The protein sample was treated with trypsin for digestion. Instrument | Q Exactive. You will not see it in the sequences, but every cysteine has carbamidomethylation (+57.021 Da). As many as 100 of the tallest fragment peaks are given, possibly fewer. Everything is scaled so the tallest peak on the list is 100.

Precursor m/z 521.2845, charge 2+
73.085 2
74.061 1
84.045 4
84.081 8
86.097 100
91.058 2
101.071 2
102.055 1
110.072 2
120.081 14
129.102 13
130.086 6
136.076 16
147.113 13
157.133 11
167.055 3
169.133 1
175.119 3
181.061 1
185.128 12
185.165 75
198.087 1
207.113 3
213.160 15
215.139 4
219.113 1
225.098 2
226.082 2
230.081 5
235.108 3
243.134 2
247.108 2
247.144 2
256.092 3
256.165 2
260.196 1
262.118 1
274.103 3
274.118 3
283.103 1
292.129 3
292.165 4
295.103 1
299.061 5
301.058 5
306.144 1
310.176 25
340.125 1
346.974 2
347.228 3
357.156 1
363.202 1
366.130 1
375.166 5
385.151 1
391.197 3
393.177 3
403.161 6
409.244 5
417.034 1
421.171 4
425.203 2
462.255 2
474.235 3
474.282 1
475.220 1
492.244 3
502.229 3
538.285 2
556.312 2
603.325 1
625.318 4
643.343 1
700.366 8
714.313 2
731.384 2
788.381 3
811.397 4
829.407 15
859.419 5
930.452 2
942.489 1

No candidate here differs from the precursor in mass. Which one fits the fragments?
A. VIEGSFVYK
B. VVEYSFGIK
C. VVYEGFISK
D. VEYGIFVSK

Candidate A. Match counts for b and y ions: 9 for A, 3 for B, 3 for C and 2 for D.

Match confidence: 99%
Peak assignments: 147.113 (y1+), 310.176 (y2+), 409.244 (y3+), 556.312 (y4+), 643.343 (y5+), 700.366 (y6+), 829.407 (y7+), 942.489 (y8+), 213.160 (b2+), 129.102 (y1-H2O+), 130.086 (y1-NH3+), 292.165 (y2-H2O+), 811.397 (y7-H2O+), 185.165 (a2+), 207.113 (int(SF-CO)), 215.139 (int(IE-CO)), 235.108 (int(SF)), 243.134 (int(IE)), 247.144 (int(FV)), 256.092 (int(EGS-H2O)), 274.103 (int(EGS)), 274.118 (int(GSF-H2O)), 292.129 (int(GSF)), 391.197 (int(GSFV)), 421.171 (int(EGSF)), 84.045 (Imm-E-H2O), 84.081 (Imm-K-NH3), 86.097 (Imm-L/I), 102.055 (Imm-E), 120.081 (Imm-F), 136.076 (Imm-Y)